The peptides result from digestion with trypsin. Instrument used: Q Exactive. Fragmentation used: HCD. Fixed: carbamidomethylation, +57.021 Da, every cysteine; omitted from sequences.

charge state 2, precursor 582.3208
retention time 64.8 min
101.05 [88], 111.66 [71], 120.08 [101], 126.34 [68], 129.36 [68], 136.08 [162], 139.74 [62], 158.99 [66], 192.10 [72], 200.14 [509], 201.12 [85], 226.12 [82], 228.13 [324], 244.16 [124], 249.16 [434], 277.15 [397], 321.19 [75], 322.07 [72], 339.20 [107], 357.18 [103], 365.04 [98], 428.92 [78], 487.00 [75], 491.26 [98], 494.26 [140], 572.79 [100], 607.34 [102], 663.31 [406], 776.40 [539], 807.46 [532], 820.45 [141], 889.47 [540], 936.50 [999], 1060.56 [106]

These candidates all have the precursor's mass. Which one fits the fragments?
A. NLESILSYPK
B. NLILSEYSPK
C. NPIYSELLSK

A fits best. How many b and y ions does each candidate match? 7 for A, 4 for B and 0 for C.

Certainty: 99%
Peaks accounted for: 244.16 = y2, 494.26 = y4, 607.34 = y5, 807.46 = y7, 936.50 = y8, 228.13 = b2, 357.18 = b3, 200.14 = a2, 201.12 = internal SI, 136.08 = immonium Y